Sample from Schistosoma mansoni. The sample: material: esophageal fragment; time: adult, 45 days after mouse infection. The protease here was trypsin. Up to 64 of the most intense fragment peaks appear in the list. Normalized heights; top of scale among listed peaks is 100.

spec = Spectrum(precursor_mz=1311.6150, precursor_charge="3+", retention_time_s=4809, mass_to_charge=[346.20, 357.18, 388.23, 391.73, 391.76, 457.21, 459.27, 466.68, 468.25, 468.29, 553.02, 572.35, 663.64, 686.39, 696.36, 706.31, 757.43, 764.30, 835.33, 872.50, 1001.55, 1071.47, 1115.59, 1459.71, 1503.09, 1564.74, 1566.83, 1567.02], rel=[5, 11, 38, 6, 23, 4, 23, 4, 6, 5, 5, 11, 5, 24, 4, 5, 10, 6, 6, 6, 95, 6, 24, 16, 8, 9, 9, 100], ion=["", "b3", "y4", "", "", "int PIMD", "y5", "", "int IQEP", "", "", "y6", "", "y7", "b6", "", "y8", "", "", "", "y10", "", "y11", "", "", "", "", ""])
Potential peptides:
1) DIQEPIMDAASSIGSSLSGNQSNGNSEQNPFANLAGGVR [0.90]
PTMs: none; Explained intensity: 53%; From protein: Ubiquilin 1,2, putative (G4M0X2); Residues: 228-266; Protein's organism: Schistosoma mansoni; Neutral mass: 3931.823 Da